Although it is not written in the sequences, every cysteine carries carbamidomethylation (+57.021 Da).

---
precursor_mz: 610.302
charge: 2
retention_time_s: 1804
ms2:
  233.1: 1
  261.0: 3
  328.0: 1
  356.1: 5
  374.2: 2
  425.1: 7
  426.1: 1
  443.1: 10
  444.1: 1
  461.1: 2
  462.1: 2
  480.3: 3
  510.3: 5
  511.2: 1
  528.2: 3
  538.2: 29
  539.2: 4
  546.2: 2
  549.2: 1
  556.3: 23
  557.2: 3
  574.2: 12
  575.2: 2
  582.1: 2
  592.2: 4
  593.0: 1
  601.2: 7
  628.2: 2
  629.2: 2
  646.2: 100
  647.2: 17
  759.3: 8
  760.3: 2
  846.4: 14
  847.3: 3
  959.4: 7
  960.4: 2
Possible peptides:
1. EMLSIPSGSGNK, probability 99%
Monoisotopic mass: 1218.5914 Da | Matched intensity: 73% | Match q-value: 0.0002 | Observed mass: 1218.589 Da | Stretches of unproven order: E1-M2, P6-K12
Assignments: y7 = 646.2; b5-H2O = 556.3; y7 M+1 = 647.2; y9 = 846.4; b5 = 574.2; b4-H2O = 443.1; y8 = 759.3; p-H2O++ = 601.2; b3-H2O = 356.1; y9 M+1 = 847.3; y10++ = 480.3; b4 = 461.1; b3 = 374.2; y7-NH3 = 629.2; b5 M+1 = 575.2; y8 M+1 = 760.3; a2 = 233.1

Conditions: Conditions of this sample: run type: standard; material: synthetic tryptic peptide pool. Note that the data were acquired on Orbitrap Fusion ETD with CID fragmentation. Fragment tolerance: 0.5 m/z. These are synthetic peptides, not a digest.